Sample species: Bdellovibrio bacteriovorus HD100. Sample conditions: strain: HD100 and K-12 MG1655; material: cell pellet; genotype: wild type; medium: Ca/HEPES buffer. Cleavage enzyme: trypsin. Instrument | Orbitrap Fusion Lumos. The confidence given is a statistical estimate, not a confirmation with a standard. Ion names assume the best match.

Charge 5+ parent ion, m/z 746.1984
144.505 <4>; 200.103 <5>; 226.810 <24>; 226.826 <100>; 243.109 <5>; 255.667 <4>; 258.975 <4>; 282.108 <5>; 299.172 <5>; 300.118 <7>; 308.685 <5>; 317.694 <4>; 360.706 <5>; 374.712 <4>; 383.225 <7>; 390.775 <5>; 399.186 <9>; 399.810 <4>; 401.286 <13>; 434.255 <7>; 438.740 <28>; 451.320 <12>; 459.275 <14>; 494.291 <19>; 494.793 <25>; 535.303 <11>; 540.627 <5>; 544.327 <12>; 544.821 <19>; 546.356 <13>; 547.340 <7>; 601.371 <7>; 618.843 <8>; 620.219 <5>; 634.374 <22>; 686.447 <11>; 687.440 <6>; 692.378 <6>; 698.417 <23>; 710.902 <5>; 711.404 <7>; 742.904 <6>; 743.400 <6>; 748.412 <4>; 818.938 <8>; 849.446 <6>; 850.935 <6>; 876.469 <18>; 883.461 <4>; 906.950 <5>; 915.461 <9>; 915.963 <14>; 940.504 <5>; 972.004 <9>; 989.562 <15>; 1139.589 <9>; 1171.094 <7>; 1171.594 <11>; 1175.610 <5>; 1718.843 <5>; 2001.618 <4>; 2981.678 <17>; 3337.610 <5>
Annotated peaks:
int. PDS-H2O: 282.108
int. VAQ: 299.172
int. PDS: 300.118
int. VPDS: 399.186
b1: 434.255
y1: 451.320
b2: 535.303
y8²⁺: 618.843
b3: 634.374
y9²⁺: 692.378
y10-CH4SO²⁺: 710.902
y10-CH4SO²⁺ 13C: 711.404
y10²⁺: 742.904
y10²⁺ 13C: 743.400
b4: 748.412
y12-CH4SO²⁺: 818.938
y12²⁺: 850.935
b5: 876.469
y13-CH4SO²⁺: 883.461
y13-NH3²⁺: 906.950
y13²⁺: 915.461
y13²⁺ 13C: 915.963
y14²⁺: 972.004
b6: 989.562
y18²⁺: 1171.094
y18²⁺ 13C: 1171.594
Hits:
  [+304.2071]-ETVNQLVAQVPDSVIESETFAM[+15.9949]AGRPWK[+304.2071] (99%)
PTMs: a TMTpro tag on the N-terminus, oxidation on M22 and a TMTpro tag on K28 | Elemental formula: C153[13C]14H266N38[15N]4O51S | Calculated mass: 3725.9584 Da | Precursor error: -0.7 ppm | Explained intensity: 34% | Bonds covered: 14 of 27 | Precursor neutral mass: 3725.956 Da